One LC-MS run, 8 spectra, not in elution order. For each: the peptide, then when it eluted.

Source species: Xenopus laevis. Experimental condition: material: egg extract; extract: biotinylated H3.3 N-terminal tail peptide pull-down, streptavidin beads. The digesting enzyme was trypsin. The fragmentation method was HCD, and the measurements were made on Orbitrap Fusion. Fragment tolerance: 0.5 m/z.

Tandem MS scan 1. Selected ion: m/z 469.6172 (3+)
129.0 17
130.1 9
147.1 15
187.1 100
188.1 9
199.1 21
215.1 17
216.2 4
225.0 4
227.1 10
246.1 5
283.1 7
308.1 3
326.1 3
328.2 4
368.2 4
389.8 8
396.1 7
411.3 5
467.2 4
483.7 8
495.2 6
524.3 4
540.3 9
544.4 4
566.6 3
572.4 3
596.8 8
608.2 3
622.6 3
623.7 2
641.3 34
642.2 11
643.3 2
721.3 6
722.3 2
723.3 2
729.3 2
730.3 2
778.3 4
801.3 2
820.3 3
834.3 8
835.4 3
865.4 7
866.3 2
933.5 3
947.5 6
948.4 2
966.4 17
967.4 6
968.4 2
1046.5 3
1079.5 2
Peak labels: y1+ = 147.1 | y2+ = 246.1 | y5+ = 544.4 | y6+ = 641.3 | y7+ = 778.3 | y7++ = 389.8 | y8+ = 865.4 | y9+ = 966.4 | y9++ = 483.7 | y10+ = 1079.5 | y10++ = 540.3 | y11++ = 596.8 | b2+ = 215.1 | b3+ = 328.2 | y1-H2O+ = 129.0 | b5-H2O+ = 524.3 | a2+ = 187.1 | y6+ M+1 = 642.2 | y8+ M+1 = 866.3 | y9+ M+1 = 967.4
Sequence: TIIITSHPGQIVK
Match confidence: confident, 99%
Runners-up: -
tR = 30.2 min

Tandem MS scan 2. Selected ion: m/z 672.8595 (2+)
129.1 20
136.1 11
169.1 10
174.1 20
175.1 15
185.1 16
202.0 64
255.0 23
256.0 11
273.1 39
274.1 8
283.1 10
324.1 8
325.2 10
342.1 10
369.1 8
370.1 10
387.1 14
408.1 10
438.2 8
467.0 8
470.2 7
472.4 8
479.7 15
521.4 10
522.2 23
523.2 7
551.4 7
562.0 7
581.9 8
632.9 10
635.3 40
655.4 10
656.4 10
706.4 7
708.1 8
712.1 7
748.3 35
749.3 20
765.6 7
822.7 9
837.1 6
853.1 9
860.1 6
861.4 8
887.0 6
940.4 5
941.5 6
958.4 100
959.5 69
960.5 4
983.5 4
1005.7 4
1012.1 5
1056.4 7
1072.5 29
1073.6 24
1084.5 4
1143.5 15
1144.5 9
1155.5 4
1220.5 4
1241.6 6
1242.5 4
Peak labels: y4+ = 408.1 | y5+ = 522.2 | y6+ = 635.3 | y7+ = 748.3 | y8+ = 861.4 | y9+ = 958.4 | y9++ = 479.7 | y10+ = 1072.5 | y11+ = 1143.5 | b2+ = 202.0 | b3+ = 273.1 | b4+ = 387.1 | y9-H2O+ = 940.4 | y9-NH3+ = 941.5 | b2-NH3+ = 185.1 | b3-H2O+ = 255.0 | b4-H2O+ = 369.1 | b4-NH3+ = 370.1 | b5-NH3+ = 467.0 | a2+ = 174.1 | y5+ M+1 = 523.2 | y7+ M+1 = 749.3 | y9+ M+1 = 959.5 | y10+ M+1 = 1073.6 | y11+ M+1 = 1144.5
Sequence: NSANPLLLNSSSK
Match confidence: confident, 99%
Runners-up: -
tR = 32.8 min

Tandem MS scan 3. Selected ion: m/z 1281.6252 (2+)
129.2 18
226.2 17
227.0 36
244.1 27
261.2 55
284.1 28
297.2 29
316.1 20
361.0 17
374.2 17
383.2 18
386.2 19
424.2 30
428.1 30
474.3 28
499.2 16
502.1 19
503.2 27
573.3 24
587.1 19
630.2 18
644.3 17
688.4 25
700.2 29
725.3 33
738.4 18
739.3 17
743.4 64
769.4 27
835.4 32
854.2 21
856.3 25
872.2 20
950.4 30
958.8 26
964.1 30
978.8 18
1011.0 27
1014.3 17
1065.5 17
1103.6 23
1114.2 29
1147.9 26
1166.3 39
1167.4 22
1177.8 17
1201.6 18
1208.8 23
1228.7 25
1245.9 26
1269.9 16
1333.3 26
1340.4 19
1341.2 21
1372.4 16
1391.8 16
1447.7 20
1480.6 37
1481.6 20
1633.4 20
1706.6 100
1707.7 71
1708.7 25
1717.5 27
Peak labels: y3+ = 261.2 | y4+ = 374.2 | y6+ = 502.1 | y7+ = 688.4 | y8+ = 835.4 | y9+ = 950.4 | y10+ = 1065.5 | y11+ = 1166.3 | y14+ = 1480.6 | y16+ = 1706.6 | b2+ = 227.0 | b3+ = 284.1 | b4+ = 383.2 | b8+ = 743.4 | b9+ = 856.3 | y3-NH3+ = 244.1 | b8-H2O+ = 725.3 | y11+ M+1 = 1167.4 | y14+ M+1 = 1481.6 | y16+ M+1 = 1707.7
Sequence: ILGVSASDIPEGQETDDFWGAIGGK
Match confidence: confident, 99%
Runners-up: -
tR = 99.5 min

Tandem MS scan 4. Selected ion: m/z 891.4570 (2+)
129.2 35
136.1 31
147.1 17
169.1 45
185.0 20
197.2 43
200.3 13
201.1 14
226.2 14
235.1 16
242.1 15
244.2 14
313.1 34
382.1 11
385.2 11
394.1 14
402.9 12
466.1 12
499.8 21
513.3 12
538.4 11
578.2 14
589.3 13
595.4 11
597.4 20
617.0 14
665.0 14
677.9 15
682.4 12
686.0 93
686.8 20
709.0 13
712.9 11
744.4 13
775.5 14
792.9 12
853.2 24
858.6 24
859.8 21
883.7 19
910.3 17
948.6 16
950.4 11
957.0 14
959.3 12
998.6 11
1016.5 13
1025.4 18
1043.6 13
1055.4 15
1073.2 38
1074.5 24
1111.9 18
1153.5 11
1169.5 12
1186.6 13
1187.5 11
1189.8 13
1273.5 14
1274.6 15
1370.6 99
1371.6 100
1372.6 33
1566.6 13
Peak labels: y1+ = 147.1 | y5+ = 597.4 | y6+ = 744.4 | y7+ = 858.6 | y9+ = 1073.2 | y10+ = 1186.6 | y11+ = 1273.5 | y12+ = 1370.6 | y12++ = 686.0 | y14+ = 1566.6 | b4+ = 313.1 | y1-H2O+ = 129.2 | y9-H2O+ = 1055.4 | y10-NH3+ = 1169.5 | b5-H2O+ = 394.1 | b7-H2O+ = 578.2 | immonium Y = 136.1 | y10+ M+1 = 1187.5 | y12+ M+1 = 1371.6
Sequence: GSAPVPSLSQNFSSLYK
Match confidence: confident, 99%
Runners-up: -
tR = 67.7 min

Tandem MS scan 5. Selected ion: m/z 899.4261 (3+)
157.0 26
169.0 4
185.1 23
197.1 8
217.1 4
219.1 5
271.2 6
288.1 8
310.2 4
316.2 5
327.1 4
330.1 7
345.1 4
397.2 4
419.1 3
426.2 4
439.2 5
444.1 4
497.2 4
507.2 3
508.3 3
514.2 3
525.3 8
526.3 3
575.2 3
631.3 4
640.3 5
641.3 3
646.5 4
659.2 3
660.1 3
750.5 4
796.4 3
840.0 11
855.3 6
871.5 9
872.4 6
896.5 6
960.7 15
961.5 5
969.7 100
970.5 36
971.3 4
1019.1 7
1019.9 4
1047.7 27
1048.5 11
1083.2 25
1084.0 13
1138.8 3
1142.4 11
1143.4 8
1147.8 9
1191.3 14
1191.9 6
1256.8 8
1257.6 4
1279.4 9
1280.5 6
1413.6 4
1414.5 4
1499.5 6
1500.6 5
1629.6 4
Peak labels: y3+ = 397.2 | y4+ = 525.3 | y5+ = 640.3 | y7+ = 855.3 | y10+ = 1142.4 | y11+ = 1279.4 | y13+ = 1499.5 | y13++ = 750.5 | y15++ = 871.5 | y17++ = 969.7 | y18++ = 1019.1 | y19++ = 1047.7 | y20++ = 1083.2 | y21++ = 1147.8 | y22++ = 1191.3 | y23++ = 1256.8 | b2+ = 185.1 | b3+ = 316.2 | b7+ = 660.1 | y4-H2O+ = 507.2 | y4-NH3+ = 508.3 | b5-H2O+ = 514.2 | a2+ = 157.0 | a3+ = 288.1 | y17-H2O++ or y17-NH3++ = 960.7 | y4+ M+1 = 526.3 | y10+ M+1 = 1143.4 | y11+ M+1 = 1280.5 | y13+ M+1 = 1500.6
Sequence: AIMSEAGVPVIEGYHGDDQSDQHLK
Match confidence: confident, 99%
Runners-up: -
tR = 48.9 min

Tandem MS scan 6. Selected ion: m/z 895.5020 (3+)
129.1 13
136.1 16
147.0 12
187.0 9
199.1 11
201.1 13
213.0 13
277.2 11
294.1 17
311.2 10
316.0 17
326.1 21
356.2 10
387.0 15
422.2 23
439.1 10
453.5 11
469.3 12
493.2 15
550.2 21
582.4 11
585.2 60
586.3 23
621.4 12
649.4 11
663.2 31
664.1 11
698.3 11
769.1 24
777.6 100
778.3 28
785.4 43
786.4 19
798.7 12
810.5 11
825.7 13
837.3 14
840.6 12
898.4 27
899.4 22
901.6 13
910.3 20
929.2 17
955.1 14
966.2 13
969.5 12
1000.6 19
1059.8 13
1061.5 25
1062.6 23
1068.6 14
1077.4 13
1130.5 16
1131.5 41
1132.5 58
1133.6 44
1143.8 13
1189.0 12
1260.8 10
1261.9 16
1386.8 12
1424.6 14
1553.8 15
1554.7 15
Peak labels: y1+ = 147.0 | y5+ = 585.2 | y6+ = 698.3 | y7+ = 785.4 | y8+ = 898.4 | y9+ = 1061.5 | y10+ = 1132.5 | y14+ = 1553.8 | y14++ = 777.6 | y18++ = 955.1 | y20++ = 1068.6 | b3+ = 316.0 | b4+ = 387.0 | b5+ = 550.2 | b6+ = 663.2 | b11+ = 1131.5 | b14+ = 1424.6 | b2+ or y3++ = 187.0 | b24-H2O++ or y11+ = 1260.8 | immonium Y = 136.1 | y5+ M+1 = 586.3 | b6+ M+1 = 664.1 | y7+ M+1 = 786.4 | y10+ M+1 = 1133.6 | y14+ M+1 = 1554.7
Sequence: ADEAYLIGKGLPPVQAYLSIPDIIK
Match confidence: confident, 99%
Runners-up: -
tR = 109.2 min

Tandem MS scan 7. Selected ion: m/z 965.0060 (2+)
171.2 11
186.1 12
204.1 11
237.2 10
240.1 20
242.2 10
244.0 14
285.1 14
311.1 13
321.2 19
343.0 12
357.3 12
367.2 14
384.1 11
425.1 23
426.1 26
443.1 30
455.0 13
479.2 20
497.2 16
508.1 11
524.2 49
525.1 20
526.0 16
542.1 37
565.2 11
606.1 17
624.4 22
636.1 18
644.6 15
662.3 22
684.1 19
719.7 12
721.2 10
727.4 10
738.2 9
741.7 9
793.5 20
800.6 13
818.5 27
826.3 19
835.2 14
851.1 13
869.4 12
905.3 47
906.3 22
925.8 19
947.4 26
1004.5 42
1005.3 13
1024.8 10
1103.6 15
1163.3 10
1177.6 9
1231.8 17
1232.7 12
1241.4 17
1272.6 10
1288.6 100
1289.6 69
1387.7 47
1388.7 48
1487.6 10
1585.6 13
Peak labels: y3+ = 321.2 | y6+ = 662.3 | y8+ = 818.5 | y9+ = 905.3 | y10+ = 1004.5 | y11+ = 1103.6 | y14+ = 1288.6 | y15+ = 1387.7 | b4+ = 443.1 | b5+ = 542.1 | b9+ = 826.3 | b2-H2O+ = 240.1 | b3-H2O+ = 311.1 | b4-H2O+ = 425.1 | b4-NH3+ = 426.1 | b5-H2O+ = 524.2 | b8-NH3+ = 738.2 | a8+ = 727.4 | y9+ M+1 = 906.3 | y10+ M+1 = 1005.3 | y14+ M+1 = 1289.6 | y15+ M+1 = 1388.7
Sequence: EQANVVGGAVVSGVNQVSSK
Match confidence: confident, 99%
Runners-up: -
tR = 47.2 min

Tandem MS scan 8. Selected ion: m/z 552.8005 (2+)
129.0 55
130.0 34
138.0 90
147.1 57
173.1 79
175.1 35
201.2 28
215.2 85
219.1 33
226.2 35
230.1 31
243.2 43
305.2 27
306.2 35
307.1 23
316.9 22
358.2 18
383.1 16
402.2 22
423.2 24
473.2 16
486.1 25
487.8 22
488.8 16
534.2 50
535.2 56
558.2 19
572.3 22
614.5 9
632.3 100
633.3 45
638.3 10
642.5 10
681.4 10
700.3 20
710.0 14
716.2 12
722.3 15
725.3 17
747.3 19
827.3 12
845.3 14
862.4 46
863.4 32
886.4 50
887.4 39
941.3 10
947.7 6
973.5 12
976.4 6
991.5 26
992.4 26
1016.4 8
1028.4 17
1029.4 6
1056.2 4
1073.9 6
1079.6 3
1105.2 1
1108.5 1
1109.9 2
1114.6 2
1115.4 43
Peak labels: y1+ = 147.1 | y4+ = 535.2 | y5+ = 632.3 | y5++ = 316.9 | y6+ = 747.3 | y7+ = 862.4 | y8+ = 991.5 | b2+ = 243.2 | b3+ = 358.2 | b4+ = 473.2 | b7+ = 845.3 | y1-H2O+ = 129.0 | y8-H2O+ = 973.5 | b7-H2O+ = 827.3 | a2+ = 215.2 | y5+ M+1 = 633.3 | y7+ M+1 = 863.4
Sequence: LEDDPKFLK
Match confidence: confident, 99%
Runners-up: -
tR = 23.5 min